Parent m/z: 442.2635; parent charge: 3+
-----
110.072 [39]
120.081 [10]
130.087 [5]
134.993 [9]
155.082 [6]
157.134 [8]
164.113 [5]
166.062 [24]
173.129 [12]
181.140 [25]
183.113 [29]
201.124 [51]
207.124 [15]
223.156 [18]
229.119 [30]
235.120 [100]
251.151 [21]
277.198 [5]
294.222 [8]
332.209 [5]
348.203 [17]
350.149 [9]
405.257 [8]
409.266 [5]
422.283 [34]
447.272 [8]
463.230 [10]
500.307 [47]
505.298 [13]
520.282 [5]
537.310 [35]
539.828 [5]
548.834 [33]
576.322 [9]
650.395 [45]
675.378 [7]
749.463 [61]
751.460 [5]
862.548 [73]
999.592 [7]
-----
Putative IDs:
  LDPHLVLDQLR[Label:13C(6)], probability 0.99
PTMs: a heavy SILAC label on R11 | Calculated monoisotopic mass: 1323.7606 Da | Matched intensity: 83% | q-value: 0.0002 | Order taken from the database: L1-D2
Marked peaks: 110.072 is immonium H; 164.113 is y1-NH3+; 181.140 is y1+; 201.124 is a2+; 207.124 is internal-PH-CO; 223.156 is internal-HL-CO; 229.119 is b2+; 235.120 is internal-PH; 251.151 is internal-HL; 277.198 is y2-NH3+; 294.222 is y2+; 348.203 is internal-PHL; 350.149 is internal-DPH; 405.257 is y3-NH3+; 422.283 is y3+; 447.272 is internal-PHLV; 463.230 is b4+; 500.307 is y8++; 520.282 is y4-NH3+; 537.310 is y4+; 539.828 is y9-H2O++; 548.834 is y9++; 650.395 is y5+; 675.378 is b6+; 749.463 is y6+; 862.548 is y7+

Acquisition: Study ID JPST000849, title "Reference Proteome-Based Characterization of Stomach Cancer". Species: Homo sapiens. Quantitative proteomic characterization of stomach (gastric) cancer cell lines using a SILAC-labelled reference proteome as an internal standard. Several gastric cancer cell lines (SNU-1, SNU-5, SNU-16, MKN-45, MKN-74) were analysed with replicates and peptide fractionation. Protease used: trypsin. Which instrument and fragmentation? Q Exactive and HCD.